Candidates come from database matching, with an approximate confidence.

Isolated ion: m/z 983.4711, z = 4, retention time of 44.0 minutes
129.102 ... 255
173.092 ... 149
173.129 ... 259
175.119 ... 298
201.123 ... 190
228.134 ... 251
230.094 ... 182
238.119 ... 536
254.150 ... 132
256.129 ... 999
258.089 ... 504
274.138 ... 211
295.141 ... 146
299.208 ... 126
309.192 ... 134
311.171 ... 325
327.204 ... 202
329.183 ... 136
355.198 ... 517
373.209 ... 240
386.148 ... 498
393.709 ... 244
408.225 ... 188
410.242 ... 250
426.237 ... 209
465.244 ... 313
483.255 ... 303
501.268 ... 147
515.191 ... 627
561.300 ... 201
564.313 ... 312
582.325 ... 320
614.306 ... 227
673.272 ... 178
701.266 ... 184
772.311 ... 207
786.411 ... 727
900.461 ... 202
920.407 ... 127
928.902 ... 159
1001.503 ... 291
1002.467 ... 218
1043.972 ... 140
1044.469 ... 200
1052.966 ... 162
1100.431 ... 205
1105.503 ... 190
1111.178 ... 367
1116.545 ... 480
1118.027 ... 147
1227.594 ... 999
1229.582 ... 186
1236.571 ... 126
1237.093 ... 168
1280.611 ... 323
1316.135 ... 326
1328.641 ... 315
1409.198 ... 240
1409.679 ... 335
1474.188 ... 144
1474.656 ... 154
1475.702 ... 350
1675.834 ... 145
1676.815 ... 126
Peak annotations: 173.092 b2; 173.129 int TV-CO; 175.119 y1; 201.123 int TV; 228.134 int VAG; 230.094 int PC[Carbamidomethyl]-CO; 254.150 int GVP; 256.129 b3-H2O; 258.089 int PC[Carbamidomethyl]; 274.138 b3; 327.204 int VAGV; 329.183 int TVAG; 355.198 b4-H2O; 373.209 b4; 386.148 int PC[Carbamidomethyl]Q; 393.709 y7^2+; 426.237 b5-H2O; 483.255 b6-H2O; 501.268 b6; 515.191 int PC[Carbamidomethyl]QE; 561.300 y5; 582.325 b7-H2O; 614.306 y11^2+; 772.311 int PC[Carbamidomethyl]QEWA; 786.411 y7; 900.461 y8; 1001.503 y9; 1111.178 y28^3+; 1116.545 y19^2+; 1227.594 y11; 1236.571 y21-NH3^2+; 1280.611 y22^2+; 1316.135 y23^2+; 1328.641 y12; 1475.702 y13; 1675.834 y15
Peptide matches:
- ATTVAGVPC[Carbamidomethyl]QEWAAQEPHQH[Carbamidomethyl]SIFTPETNPQSGLER (prob. 35%)
- ATTVAGVPC[Carbamidomethyl]QEWAAQEPH[Carbamidomethyl]QHSIFTPETNPQSGLER (prob. 35%)
- anything else (prob. 30%)
Neutral mass: 3929.855 Da

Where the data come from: The peptides come from proteins digested with trypsin. The mass spectrometer used was Q Exactive HF, with HCD as the fragmentation method.